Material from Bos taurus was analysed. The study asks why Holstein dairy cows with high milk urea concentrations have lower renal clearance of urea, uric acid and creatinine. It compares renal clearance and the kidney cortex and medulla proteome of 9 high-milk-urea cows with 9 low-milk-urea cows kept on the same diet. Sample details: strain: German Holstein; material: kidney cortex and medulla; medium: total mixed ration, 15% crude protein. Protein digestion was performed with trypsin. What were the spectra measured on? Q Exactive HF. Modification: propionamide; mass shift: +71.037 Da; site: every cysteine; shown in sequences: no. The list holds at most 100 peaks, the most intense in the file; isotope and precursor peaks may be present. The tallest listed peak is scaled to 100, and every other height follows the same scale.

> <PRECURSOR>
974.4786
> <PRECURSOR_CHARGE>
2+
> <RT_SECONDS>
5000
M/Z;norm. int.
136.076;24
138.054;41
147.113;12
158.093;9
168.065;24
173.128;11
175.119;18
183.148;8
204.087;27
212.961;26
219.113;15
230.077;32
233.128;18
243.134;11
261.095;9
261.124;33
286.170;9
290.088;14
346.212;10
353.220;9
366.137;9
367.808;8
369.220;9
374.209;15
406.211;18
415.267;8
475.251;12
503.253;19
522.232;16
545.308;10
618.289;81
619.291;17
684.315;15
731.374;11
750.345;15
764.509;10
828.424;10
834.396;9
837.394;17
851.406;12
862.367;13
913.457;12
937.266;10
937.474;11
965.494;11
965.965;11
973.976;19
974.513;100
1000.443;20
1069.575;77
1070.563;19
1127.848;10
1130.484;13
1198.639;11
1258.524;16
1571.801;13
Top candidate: DNFPYLEPLGAIPDMQK
Probability: 99%
Modified residues: none
Elemental formula: C89H134N20O27S
Mass error: -1.1 ppm
Backbone bonds with an ion: 8 of 16
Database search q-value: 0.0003
Source protein: Phosphoinositide phospholipase C (PLCL1, A0A3Q1MTC3)
Residues: 938-954
Observed mass: 1946.943 Da
Residues whose order the peaks leave open: D1-N2, P4-L6, P8-A11, P13-D14, M15-Q16
Interpreted peaks: {"147.11": "y(1)", "406.21": "y(3)", "618.29": "y(5)", "731.37": "y(6)", "1069.58": "y(10)", "1571.80": "y(14)", "230.08": "b(2)", "750.35": "b(6)", "862.37": "b(7)-NH3", "965.97": "precursor-NH3²⁺", "374.21": "PYL internal", "503.25": "PYLE internal", "522.23": "NFPY internal", "136.08": "Y immonium", "619.29": "y(5) iso1"}